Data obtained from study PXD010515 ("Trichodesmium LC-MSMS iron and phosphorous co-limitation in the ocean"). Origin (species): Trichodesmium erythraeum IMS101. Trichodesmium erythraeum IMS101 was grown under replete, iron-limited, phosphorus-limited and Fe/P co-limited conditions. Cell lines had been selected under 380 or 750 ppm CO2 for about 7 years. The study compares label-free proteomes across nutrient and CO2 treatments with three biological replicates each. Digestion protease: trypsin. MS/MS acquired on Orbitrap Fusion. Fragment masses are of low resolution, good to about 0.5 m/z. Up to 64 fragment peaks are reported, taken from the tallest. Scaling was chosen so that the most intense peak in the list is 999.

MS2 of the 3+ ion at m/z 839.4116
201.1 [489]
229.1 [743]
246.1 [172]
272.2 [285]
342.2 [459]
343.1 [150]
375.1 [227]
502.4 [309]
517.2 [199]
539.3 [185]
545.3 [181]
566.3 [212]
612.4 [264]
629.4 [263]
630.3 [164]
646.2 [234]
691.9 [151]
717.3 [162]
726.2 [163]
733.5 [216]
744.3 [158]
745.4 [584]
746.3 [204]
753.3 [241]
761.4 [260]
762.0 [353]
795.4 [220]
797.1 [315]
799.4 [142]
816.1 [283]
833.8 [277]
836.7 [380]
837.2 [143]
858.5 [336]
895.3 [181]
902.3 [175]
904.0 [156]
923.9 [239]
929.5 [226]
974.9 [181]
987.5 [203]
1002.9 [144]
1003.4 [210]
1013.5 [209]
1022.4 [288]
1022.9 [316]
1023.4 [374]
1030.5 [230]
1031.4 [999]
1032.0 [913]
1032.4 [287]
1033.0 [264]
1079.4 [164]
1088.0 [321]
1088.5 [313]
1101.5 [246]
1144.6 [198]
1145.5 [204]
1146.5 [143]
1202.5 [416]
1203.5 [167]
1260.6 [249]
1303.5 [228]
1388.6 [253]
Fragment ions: {"629.4": "y6", "744.3": "y7 +D", "929.5": "y9 +GK", "1030.5": "y10 +T", "1145.5": "y11 +D", "1260.6": "y12 +D", "1388.6": "y13 +K", "502.4": "y14+++ +D", "895.3": "y17++ +GDN", "923.9": "y18++ +G", "974.9": "y19++ +T", "1003.4": "y20++ +G", "1031.4": "y21++ +G", "1088.0": "y22++ +I", "1144.6": "y23++ +L", "229.1": "b2 +DL", "342.2": "b3 +L", "1013.5": "b11", "272.2": "y3-NH3", "612.4": "y6-NH3", "201.1": "a2", "833.8": "precursor-H2O+++", "1146.5": "y11 isotope"}
Peptide call: DLLIGGTGGDNDKDDTGKDLLNGGR
Reliability: 99%
Other possibilities: none in contention
Mods: none; Formula: C102H170N32O42; Theoretical neutral mass: 2515.2150 Da; Precursor error: -0.8 ppm; Intensity explained: 40%; Cleavages seen: 15 of 24; Species: Trichodesmium erythraeum; Order not fixed by the main ion series: D1-L2, G9-N11, G17-K18, L20-R25